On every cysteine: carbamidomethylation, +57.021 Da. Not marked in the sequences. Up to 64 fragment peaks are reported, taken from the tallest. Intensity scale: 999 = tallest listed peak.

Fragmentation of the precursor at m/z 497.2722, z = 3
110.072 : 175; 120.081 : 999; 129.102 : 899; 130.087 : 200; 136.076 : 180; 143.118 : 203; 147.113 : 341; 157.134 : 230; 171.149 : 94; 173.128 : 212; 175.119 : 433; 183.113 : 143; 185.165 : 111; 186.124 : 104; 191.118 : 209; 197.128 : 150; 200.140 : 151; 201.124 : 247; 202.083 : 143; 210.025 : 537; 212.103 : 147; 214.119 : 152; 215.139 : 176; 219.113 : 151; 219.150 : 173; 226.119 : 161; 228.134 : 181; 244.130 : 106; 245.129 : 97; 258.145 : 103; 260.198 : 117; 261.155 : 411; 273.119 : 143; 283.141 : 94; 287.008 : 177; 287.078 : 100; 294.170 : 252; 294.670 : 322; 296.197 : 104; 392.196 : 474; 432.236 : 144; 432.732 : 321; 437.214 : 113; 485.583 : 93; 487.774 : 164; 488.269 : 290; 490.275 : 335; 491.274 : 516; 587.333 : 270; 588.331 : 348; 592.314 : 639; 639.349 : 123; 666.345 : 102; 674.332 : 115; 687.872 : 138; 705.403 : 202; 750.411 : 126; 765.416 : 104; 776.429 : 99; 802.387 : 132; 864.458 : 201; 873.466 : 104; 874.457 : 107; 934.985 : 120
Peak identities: 129.102 y1-H2O; 592.314 y5; 392.196 y3; 261.155 y2; 147.113 y1; 705.403 y6; 130.087 y1-NH3; 214.119 b2; 273.119 NSA internal; 244.130 y2-NH3; 186.124 a2; 776.429 y7; 283.141 b3-H2O
Sequences that fit:
1. VNSALGTAAITVMNK, probability 0.99
Formula: C63H112N18O21S
Precursor mass error: -1.5 ppm
Matched intensity: 27%
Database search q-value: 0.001
Protein match: NADH dehydrogenase [ubiquinone] flavoprotein 1, mitochondrial (DPMN_073525, A0A9D4BZA5)
Position in protein: 317-331
Observed mass: 1488.795 Da
Order not fixed by the main ion series: V1-N2, S3-A8, T11-V12

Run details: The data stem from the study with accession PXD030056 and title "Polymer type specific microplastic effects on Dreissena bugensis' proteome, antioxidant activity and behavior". Organism(s): Dreissena rostriformis bugensis. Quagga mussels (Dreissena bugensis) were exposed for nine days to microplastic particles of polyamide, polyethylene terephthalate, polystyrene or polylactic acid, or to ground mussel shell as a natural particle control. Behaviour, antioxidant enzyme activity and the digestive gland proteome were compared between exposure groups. Sample conditions: material: digestive gland. Cleavage enzyme: trypsin. Note that the instrument was Q Exactive HF-X.